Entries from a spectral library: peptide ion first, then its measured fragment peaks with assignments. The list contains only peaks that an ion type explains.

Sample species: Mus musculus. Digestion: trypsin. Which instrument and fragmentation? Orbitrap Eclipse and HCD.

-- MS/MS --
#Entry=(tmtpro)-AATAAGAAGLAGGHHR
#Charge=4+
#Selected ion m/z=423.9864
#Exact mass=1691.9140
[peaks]
- 110.071	6 imm(H)
- 115.087	5 int. AA-CO
- 143.082	5 int. AA
- 143.118	12 int. GL-CO
- 171.113	6 int. GL
- 175.119	20 y(1)+
- 200.103	21 int. AAG
- 242.150	8 int. AGL
- 257.124	11 int. GAAG
- 282.144	7 y(5)++
- 295.151	7 y(2)-NH3+
- 305.215	10 whole tag
- 312.178	16 y(2)+
- 317.662	22 y(6)++
- 348.257	7 a(1)+
- 374.204	7 y(7)++
- 376.252	49 b(1)+
- 402.715	14 y(8)++
- 419.294	5 a(2)+
- 432.210	6 y(3)-NH3+
- 438.233	16 y(9)++
- 447.289	52 b(2)+
- 449.237	7 y(3)+
- 473.752	4 y(10)++
- 502.263	7 y(11)++
- 506.258	12 y(4)+
- 520.341	6 a(3)+
- 530.326	61 b(3)-H2O+
- 546.253	5 y(5)-NH3+
- 548.336	59 b(3)+
- 563.279	69 y(5)+
- 591.378	7 a(4)+
- 601.363	12 b(4)-H2O+
- 617.290	8 y(6)-NH3+
- 619.373	52 b(4)+
- 634.316	100 y(6)+
- 690.409	4 b(5)+
- 747.400	15 y(7)+
- 787.395	4 y(8)-NH3+
- 804.422	40 y(8)+
- 875.458	17 y(9)+
Confidence in the match: 99%

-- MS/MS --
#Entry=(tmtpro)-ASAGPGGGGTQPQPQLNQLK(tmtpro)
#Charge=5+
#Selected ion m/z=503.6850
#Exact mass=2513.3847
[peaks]
- 198.124	9 int. QP-CO
- 212.103	5 int. GPG
- 226.119	53 int. QP
- 243.109	4 int. NQ
- 269.125	8 int. GPGG
- 305.215	8 whole tag
- 326.146	8 int. PGGGG
- 339.203	11 int. PQL
- 356.193	3 int. QLN
- 376.252	13 b(1)+
- 445.273	17 b(2)-H2O+
- 451.230	8 int. QPQP
- 451.320	100 y(1)+
- 453.246	10 int. PQLN
- 463.284	24 b(2)+
- 506.326	7 a(3)+
- 516.310	6 b(3)-H2O+
- 534.321	30 b(3)+
- 564.342	6 y(7)-NH3++
- 564.404	33 y(2)+
- 572.854	16 y(7)++
- 573.331	5 b(4)-H2O+
- 581.304	10 int. PQLNQ
- 591.343	87 b(4)+
- 675.437	5 y(3)-NH3+
- 692.463	7 y(3)+
- 745.417	9 b(6)+
- 789.480	3 y(4)-NH3+
- 802.438	9 b(7)+
- 806.506	10 y(4)+
- 859.460	6 b(8)+
- 916.480	6 b(9)+
- 919.590	8 y(5)+
- 1144.702	3 y(7)+
- 1145.586	4 b(11)+
Confidence in the match: 99%

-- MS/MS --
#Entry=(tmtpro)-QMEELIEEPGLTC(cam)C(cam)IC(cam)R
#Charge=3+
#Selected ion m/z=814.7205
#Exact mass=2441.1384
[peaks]
- 155.082	7 int. PG
- 175.119	5 y(1)+
- 215.139	3 int. LT
- 241.082	6 int. EE-H2O
- 243.134	5 int. EL
- 259.093	6 int. EE
- 268.166	4 int. PGL
- 305.215	2 whole tag
- 318.124	2 y(2)-NH3+
- 321.069	2 int. C(cam)C(cam)
- 335.150	5 y(2)+
- 369.214	2 int. PGLT
- 405.279	2 a(1)+
- 433.274	17 b(1)+
- 434.153	2 int. C(cam)C(cam)I
- 448.234	3 y(3)+
- 559.749	2 y(9)-H2O++
- 564.314	15 b(2)+
- 568.755	13 y(9)++
- 591.239	2 y(4)-NH3+
- 608.265	6 y(4)+
- 665.362	3 a(3)+
- 689.276	2 int. PGLTC(cam)C(cam)
- 693.357	21 b(3)+
- 751.270	2 y(5)-NH3+
- 768.296	16 y(5)+
- 794.405	8 a(4)+
- 804.389	2 b(4)-H2O+
- 822.400	99 b(4)+
- 869.344	29 y(6)+
- 907.489	7 a(5)+
- 917.475	3 b(5)-H2O+
- 935.484	69 b(5)+
- 982.428	8 y(7)+
- 1039.450	23 y(8)+
- 1048.568	13 b(6)+
- 1118.491	3 y(9)-H2O+
- 1119.475	7 y(9)-NH3+
- 1136.502	100 y(9)+
- 1177.610	9 b(7)+
- 1247.534	3 y(10)-H2O+
- 1265.545	13 y(10)+
- 1306.653	8 b(8)+
- 1376.577	5 y(11)-H2O+
- 1394.588	16 y(11)+
- 1507.673	3 y(12)+
Confidence in the match: 99%

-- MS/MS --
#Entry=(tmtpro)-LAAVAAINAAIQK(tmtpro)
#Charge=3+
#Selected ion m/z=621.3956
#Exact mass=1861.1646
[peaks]
- 157.134	4 int. AI-CO
- 158.092	2 int. NA-CO
- 185.128	3 int. AI
- 186.087	7 int. NA
- 228.134	7 int. IN
- 242.150	3 int. IQ
- 257.124	5 int. NAA
- 299.172	6 int. AIN
- 305.215	11 whole tag
- 370.209	3 int. AAIN
- 418.299	10 b(1)+
- 451.320	80 y(1)+
- 489.336	7 b(2)+
- 560.373	44 b(3)+
- 561.369	10 y(2)-H2O+
- 562.353	23 y(2)-NH3+
- 579.379	58 y(2)+
- 631.447	3 a(4)+
- 659.442	49 b(4)+
- 692.463	33 y(3)+
- 730.479	51 b(5)+
- 763.501	22 y(4)+
- 801.516	100 b(6)+
- 834.538	7 y(5)+
- 914.600	11 b(7)+
- 948.580	9 y(6)+
- 1028.642	4 b(8)+
- 1099.677	4 b(9)+
Confidence in the match: 99%